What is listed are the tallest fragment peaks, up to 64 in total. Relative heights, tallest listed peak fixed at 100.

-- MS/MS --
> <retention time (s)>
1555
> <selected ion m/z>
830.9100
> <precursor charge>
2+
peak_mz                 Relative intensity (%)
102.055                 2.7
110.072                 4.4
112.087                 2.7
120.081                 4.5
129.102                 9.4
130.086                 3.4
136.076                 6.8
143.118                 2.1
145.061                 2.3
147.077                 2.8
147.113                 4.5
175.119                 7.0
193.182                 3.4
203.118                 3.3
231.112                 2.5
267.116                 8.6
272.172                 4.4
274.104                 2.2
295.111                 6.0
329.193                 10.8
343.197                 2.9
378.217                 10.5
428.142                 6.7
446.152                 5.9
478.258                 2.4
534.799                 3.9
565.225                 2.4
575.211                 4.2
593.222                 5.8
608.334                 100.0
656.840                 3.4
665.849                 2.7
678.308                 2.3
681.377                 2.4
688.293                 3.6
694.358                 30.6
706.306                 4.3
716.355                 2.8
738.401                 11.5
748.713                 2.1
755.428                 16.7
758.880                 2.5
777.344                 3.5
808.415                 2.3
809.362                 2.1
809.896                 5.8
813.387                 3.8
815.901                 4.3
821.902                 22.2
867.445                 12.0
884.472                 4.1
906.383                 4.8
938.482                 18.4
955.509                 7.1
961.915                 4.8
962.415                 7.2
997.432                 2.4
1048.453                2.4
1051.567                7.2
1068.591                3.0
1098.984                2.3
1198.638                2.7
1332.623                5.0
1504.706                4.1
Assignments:
ion	m/z
y1 +R	175.119
y2 +P	272.172
y3 +G	329.193
y8	755.428
y8++	378.217
y9 +E	884.472
y10 +A	955.509
y10++	478.258
y11 +L	1068.591
y11++	534.799
y12++ +F	608.334
y13++ +D	665.849
y14++ +G	694.358
y15++ +E	758.880
b2 +SG	145.061
b3 +E	274.104
b5 +GD	446.152
b6 +F	593.222
b7 +L	706.306
b8 +A	777.344
b9 +E	906.383
b14	1332.623
y7-NH3	681.377
y8-NH3	738.401
y9-NH3	867.445
y10-NH3	938.482
y11-NH3	1051.567
y12-NH3	1198.638
y13-H2O++	656.840
b5-H2O	428.142
b6-H2O	575.211
b7-H2O	688.293
a6	565.225
a7	678.308
precursor-H2O++	821.902
immonium E	102.055
immonium R-NH3	112.087
immonium F	120.081
Likeliest peptide: SGEGDFLAEGGGVRGPR
ID confidence: secure
Modifications: none
Chemical formula: C69H109N23O25
Calculated monoisotopic mass: 1659.7965 Da
Mass error: +5.4 ppm
Bonds covered: 11 of 16
Protein: Fibrinogen alpha chain (FGA, P02671)
Location: 22-38
Organism: Homo sapiens
Observed mass: 1659.805 Da
Order not fixed by the main ion series: S1-G2, G10-R14

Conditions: The sample was obtained from Homo sapiens. Conditions of this sample: material: blood plasma; clinical group: obesity; extract: undepleted plasma digest. Method used for fragmentation: HCD.